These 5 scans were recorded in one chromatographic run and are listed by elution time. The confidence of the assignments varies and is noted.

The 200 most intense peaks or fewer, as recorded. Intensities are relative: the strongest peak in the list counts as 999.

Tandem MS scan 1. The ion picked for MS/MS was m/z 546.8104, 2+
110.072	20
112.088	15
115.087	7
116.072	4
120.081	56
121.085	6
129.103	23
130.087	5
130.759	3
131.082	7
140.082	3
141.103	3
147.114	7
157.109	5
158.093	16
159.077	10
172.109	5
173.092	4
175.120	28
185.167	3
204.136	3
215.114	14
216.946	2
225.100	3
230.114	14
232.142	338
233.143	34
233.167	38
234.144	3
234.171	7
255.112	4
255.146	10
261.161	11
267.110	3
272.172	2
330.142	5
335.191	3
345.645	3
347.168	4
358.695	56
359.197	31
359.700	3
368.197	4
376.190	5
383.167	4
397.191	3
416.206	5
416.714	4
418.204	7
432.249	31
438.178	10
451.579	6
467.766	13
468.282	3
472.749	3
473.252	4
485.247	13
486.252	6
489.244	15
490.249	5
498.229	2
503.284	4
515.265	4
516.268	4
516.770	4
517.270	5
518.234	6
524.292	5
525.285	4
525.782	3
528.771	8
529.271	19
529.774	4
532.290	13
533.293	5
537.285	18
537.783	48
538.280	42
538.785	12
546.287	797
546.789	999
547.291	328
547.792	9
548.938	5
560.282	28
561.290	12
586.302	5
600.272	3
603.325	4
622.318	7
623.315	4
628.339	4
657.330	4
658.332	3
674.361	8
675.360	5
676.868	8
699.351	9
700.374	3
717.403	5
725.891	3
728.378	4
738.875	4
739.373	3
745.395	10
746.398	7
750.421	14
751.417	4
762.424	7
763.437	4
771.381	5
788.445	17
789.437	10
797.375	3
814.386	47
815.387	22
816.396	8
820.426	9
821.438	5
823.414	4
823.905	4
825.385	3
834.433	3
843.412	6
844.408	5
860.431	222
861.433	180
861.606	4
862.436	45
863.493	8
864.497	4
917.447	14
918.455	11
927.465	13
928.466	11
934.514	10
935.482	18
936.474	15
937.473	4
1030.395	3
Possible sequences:
#1 SAALKEQFAK (90%)
Matched intensity: 5% | Protein: Stage 0 sporulation protein A homolog (DEACI_0415, A0A8S0W6N8) | Protein positions: 157-166 | Species: Acididesulfobacillus acetoxydans
Peak annotations:
120.081 Imm-F
121.085 Imm-F isotope
129.103 y1-H2O
130.087 y1-NH3
131.082 a2
147.114 y1
159.077 b2
230.114 b3
432.249 y7^2+
467.766 y8^2+
503.284 y9^2+
622.318 y5
750.421 y6
863.493 y7
864.497 y7 isotope
Probably co-isolated: FLDRAAADGR (2+), giving y1 175.120, y2 232.142, b2 261.161, y3 347.168, y4 418.204, y5 489.244, b4 532.290, y6 560.282, b5 603.325, b6 674.361, b7 745.395, b9 917.447

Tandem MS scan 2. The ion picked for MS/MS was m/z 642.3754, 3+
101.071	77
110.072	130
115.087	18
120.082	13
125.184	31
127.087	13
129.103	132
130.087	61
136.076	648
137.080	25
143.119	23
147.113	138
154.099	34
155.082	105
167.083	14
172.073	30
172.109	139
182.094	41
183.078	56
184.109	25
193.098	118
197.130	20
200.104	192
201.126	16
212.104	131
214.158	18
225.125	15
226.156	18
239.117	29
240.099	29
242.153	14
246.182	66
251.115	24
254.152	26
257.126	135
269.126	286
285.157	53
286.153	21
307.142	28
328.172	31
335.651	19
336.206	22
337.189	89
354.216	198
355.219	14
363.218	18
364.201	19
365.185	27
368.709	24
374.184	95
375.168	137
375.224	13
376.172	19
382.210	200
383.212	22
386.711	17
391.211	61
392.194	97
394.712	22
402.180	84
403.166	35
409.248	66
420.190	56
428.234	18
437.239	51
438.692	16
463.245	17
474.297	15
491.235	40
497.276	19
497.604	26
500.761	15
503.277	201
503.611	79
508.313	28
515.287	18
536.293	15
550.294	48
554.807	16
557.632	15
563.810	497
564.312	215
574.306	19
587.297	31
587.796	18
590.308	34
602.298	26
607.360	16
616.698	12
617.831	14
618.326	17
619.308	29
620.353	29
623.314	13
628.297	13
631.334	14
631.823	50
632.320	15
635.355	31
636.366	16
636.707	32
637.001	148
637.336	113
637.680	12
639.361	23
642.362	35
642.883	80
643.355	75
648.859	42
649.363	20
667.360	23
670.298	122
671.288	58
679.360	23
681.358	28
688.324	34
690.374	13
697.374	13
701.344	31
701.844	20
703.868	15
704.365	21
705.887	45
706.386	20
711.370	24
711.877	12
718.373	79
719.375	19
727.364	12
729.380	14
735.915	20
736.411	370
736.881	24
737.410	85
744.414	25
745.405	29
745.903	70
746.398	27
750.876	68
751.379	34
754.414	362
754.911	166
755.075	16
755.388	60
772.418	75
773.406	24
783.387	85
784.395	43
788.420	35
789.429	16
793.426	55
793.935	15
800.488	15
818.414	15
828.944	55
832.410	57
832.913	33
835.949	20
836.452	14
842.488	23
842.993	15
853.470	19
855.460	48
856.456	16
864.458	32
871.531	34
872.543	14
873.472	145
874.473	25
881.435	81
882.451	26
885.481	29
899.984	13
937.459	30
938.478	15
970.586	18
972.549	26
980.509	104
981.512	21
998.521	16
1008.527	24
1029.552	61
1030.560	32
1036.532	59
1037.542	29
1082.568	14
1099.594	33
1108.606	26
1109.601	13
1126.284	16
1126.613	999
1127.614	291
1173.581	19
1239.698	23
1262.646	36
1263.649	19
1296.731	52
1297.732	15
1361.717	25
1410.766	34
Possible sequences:
#1 QLEGLTGKQVAVNIVEVK (60%)
#2 something else (40%)
Peak annotations:
101.071 a1
129.103 y1-H2O
130.087 y1-NH3
147.113 y1
214.158 a2
225.125 b2-NH3
242.153 b2
246.182 y2
375.224 y3
474.297 y4
554.807 b11-NH3^2+
636.366 precursor-H2O^3+
636.707 precursor-NH3^3+
681.358 b7-H2O
800.488 y7
842.488 y16^2+
842.993 y16^2+ isotope
871.531 y8
938.478 b9-NH3
970.586 y9
1108.606 b11-NH3
1109.601 b11-NH3 isotope
Probably co-isolated: QAGYPNGLPGVHPMVYVK (3+), giving b2 200.104, b3 257.126, b4 420.190, y4 508.313, y6 736.411, y9 1029.552, y10 1126.613, y11 1239.698

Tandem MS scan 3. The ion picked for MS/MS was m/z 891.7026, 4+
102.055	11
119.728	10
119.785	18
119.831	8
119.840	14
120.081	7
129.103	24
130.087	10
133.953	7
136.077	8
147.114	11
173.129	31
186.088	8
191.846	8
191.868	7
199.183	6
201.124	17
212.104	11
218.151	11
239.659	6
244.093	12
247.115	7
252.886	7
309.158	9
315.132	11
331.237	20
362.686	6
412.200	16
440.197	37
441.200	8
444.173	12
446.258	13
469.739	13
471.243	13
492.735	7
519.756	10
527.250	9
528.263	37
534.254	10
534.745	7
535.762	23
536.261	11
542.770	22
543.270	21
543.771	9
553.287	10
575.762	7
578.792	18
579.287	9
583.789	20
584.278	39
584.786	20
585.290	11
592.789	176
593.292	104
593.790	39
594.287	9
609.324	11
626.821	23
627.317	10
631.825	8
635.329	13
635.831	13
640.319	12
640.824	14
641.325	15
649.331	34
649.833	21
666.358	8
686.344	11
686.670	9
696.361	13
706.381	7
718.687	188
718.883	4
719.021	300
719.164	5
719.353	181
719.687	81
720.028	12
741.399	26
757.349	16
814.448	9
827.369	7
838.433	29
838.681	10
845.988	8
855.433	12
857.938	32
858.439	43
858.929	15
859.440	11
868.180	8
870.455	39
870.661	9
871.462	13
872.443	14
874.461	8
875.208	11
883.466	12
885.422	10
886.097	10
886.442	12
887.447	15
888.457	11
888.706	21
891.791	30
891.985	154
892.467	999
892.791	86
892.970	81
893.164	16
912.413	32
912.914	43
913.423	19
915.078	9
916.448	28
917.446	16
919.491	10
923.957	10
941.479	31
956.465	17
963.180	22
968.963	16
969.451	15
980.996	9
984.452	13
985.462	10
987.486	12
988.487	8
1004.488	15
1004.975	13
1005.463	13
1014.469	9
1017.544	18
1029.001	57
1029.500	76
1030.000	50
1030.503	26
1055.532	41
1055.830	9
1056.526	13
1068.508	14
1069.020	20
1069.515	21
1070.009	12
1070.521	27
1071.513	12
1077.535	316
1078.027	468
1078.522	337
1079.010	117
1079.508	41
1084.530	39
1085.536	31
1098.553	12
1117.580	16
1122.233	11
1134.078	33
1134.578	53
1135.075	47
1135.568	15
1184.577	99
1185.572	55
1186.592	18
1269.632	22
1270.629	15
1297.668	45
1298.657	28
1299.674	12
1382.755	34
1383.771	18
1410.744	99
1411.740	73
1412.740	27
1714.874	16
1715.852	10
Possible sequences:
#1 TVNNRGVEANEILPPNMPGYKANPAGYSYDLAK (99%)
Matched intensity: 60% | Protein: Periplasmic oligopeptide-binding protein (DEACI_1014, A0A8S0WWL1) | Protein positions: 354-386 | Species: Acididesulfobacillus acetoxydans
Peak annotations:
102.055 Imm-E
129.103 y1-H2O
130.087 y1-NH3
136.077 Imm-Y
147.114 y1
173.129 a2
186.088 internal AN
201.124 b2
212.104 internal PN
218.151 y2
244.093 internal NE
309.158 internal PPN
315.132 internal EAN
331.237 y3
362.686 b7-NH3^2+
440.197 internal PPNM
441.200 internal PPNM isotope
444.173 internal EANE
446.258 y4
471.243 b9^2+
519.756 b10-NH3^2+
528.263 b10^2+
534.254 y10-NH3^2+
542.770 y10^2+
543.270 y10^2+ isotope
543.771 y10^2+ 2nd isotope
583.789 b11-H2O^2+
584.278 b11-NH3^2+
592.789 b11^2+
593.292 b11^2+ isotope
593.790 b11^2+ 2nd isotope
594.287 b11^2+ 3rd isotope
609.324 y5
640.319 b12-H2O^2+
640.824 b12-NH3^2+
641.325 b12-NH3^2+ isotope
649.331 b12^2+
649.833 b12^2+ isotope
686.344 y19^3+
696.361 y6
718.687 y20^3+
719.021 y20^3+ isotope
719.353 y20^3+ 2nd isotope
719.687 y20^3+ 3rd isotope
741.399 b7
857.938 y16^2+
858.439 y16^2+ isotope
870.455 b8
871.462 b8 isotope
883.466 b25^3+
887.447 precursor-NH3^4+
916.448 y8
917.446 y8 isotope
941.479 b9
969.451 y9-H2O
987.486 y9
988.487 y9 isotope
1029.001 y19^2+
1029.500 y19^2+ isotope
1030.000 y19^2+ 2nd isotope
1030.503 y19^2+ 3rd isotope
1055.532 b10
1068.508 y20-H2O^2+
1077.535 y20^2+
1078.027 y20^2+ isotope
1078.522 y20^2+ 2nd isotope
1084.530 y10
1085.536 y10 isotope
1134.078 y21^2+
1134.578 y21^2+ isotope
1135.075 y21^2+ 2nd isotope
1135.568 y21^2+ 3rd isotope
1184.577 b11
1185.572 b11 isotope
1269.632 y12
1270.629 y12 isotope
1297.668 b12
1382.755 a13
1410.744 b13
1411.740 b13 isotope
1412.740 b13 2nd isotope
1714.874 y16

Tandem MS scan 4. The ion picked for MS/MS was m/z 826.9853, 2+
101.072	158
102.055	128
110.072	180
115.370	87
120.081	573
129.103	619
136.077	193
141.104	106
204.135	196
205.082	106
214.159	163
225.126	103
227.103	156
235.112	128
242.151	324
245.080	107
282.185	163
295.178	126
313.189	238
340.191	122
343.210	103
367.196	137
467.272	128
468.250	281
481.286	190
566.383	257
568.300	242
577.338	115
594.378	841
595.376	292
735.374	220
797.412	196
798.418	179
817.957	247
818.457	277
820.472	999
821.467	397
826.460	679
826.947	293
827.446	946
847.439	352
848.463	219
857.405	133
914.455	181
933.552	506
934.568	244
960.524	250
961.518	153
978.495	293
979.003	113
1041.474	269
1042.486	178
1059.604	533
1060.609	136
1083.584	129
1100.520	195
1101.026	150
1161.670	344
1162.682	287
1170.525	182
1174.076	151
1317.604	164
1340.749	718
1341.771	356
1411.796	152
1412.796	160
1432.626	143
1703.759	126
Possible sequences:
#1 QLAPAIVLFEVEAPR (90%)
Matched intensity: 29% | Protein: Cytochrome-c3 hydrogenase, gamma subunit (DEACI_2508, A0A8S0WPS0) | Protein positions: 11-25 | Species: Acididesulfobacillus acetoxydans
Peak annotations:
101.072 a1
102.055 Imm-E
120.081 Imm-F
214.159 a2
225.126 b2-NH3
242.151 b2
282.185 internal LAP
295.178 b3-H2O
313.189 b3
343.210 y3
481.286 b5
577.338 b6-NH3
817.957 precursor-H2O^2+
818.457 precursor-NH3^2+
847.439 y7
960.524 y8
1059.604 y9
1060.609 y9 isotope
1340.749 y12
1411.796 y13
1412.796 y13 isotope
Probably co-isolated: RGPIGIPELIDFEDESLETYGK (3+), giving y2 204.135, y3 367.196, y4 468.250, b6 594.378, y7 797.412, b8 820.472, b9 933.552, y9 1041.474, b11 1161.670, y10 1170.525, y12 1432.626

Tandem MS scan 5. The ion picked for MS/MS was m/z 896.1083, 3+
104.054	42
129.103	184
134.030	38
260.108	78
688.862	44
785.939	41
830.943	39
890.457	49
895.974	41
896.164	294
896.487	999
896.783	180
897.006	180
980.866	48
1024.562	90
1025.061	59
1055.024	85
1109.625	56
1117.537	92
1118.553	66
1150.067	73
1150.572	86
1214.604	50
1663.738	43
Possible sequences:
#1 MQKPMDASYKLYIGGQWVEGAEGK (60%)
#2 something else (40%)
Peak annotations:
104.054 Imm-M
129.103 y1-H2O
260.108 b2
890.457 y16-H2O^2+
1117.537 y11
1150.067 y21^2+
1150.572 y21^2+ isotope

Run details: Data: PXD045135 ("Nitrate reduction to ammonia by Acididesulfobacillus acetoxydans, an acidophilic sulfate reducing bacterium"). Source species: Acididesulfobacillus acetoxydans. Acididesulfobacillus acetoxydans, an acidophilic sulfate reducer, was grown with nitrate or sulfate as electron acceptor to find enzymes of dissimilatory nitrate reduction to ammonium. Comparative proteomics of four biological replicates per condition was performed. Experimental condition: strain: DSM 29876; material: cells; medium: anoxic basal medium with glycerol and yeast extract; time: mid-exponential phase; treatment: sulfate as electron acceptor (20 mM sulfate). Enzyme used for proteolysis: trypsin. The instrument in this experiment was Orbitrap Exploris 480; ions were fragmented by HCD.